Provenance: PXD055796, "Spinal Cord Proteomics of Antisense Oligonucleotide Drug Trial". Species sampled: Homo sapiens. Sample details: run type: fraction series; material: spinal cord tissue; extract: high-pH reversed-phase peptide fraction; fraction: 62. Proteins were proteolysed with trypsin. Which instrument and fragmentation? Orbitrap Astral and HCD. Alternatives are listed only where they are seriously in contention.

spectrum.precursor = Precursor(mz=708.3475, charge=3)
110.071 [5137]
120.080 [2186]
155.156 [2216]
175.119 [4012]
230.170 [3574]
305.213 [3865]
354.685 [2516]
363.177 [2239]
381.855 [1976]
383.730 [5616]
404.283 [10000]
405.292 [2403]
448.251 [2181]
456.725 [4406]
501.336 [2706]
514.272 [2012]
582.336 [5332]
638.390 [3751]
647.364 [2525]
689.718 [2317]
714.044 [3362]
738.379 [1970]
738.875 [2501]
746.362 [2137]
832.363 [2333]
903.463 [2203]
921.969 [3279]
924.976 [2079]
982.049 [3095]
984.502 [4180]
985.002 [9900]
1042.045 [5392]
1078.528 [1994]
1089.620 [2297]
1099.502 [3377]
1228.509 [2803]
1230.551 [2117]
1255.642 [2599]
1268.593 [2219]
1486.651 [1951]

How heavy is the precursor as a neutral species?
The m/z less the proton mass (1.00728), all multiplied by 3, is 2122.021 Da.

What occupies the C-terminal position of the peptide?
Residue: arginine (R).

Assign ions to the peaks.
175.119 y1
582.336 y4
1099.502 y9
404.283 b1
501.336 b2
638.390 b3
383.730 b4²⁺
448.251 b5²⁺
363.177 internal PHQ
110.071 imm(H)
120.080 imm(F)
305.213 tag ion

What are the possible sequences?
[TMTpro]-VPHQEENGC[Carbamidomethyl]ADFFIR (secure, 99%)

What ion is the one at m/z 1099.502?
For m/z 1099.502, the assignment is y9: the last 9 residues (NGCADFFIR), charge 1+.

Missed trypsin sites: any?
No missed sites.

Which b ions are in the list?
b1, b2, b3, b4 and b5.